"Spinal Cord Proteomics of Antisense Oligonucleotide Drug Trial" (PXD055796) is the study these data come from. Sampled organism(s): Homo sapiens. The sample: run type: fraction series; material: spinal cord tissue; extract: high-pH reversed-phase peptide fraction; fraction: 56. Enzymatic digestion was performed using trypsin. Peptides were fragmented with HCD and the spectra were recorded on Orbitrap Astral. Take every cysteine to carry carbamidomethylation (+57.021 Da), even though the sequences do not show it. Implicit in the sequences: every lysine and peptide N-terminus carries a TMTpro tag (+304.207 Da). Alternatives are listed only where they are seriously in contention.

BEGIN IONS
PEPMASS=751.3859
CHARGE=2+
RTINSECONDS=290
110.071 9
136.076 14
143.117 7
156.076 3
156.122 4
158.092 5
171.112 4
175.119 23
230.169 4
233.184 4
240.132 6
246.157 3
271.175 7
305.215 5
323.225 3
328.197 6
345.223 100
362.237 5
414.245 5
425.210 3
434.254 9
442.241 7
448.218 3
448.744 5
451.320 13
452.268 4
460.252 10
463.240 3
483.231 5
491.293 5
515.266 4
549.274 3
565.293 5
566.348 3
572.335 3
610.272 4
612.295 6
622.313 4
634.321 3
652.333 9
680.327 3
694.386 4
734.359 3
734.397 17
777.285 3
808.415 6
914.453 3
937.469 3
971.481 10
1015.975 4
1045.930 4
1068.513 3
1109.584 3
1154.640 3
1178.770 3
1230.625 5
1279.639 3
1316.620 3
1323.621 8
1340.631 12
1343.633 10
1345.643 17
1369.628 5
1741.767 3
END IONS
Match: EMSVGYAN(+0.98)GIR
Assignment confidence: near certain, 99%
PTMs: deamidation on N8 | Elemental formula: C58[13C]7H105N15[15N]2O21S | Precursor error: +0.4 ppm | Matched intensity: 51% | Backbone bonds with an ion: 8 of 10 | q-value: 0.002 | Taxon: Homo sapiens | Observed mass: 1500.757 Da | Order taken from the database: V4-G5, G9-I10
Labelled peaks: 175.119: y1, 345.223: y3, 460.252: y4, 937.469: y9, 1068.513: y10, 434.254: b1, 565.293: b2, 652.333: b3, 808.415: b5, 971.481: b6, 158.092: y1-NH3, 271.175: y2-NH3, 328.197: y3-NH3, 442.241: y4-H2O, 634.321: b3-H2O, 143.117: internal-GI-CO, 171.112: internal-GI, 136.076: Y immonium, 305.215: intact tag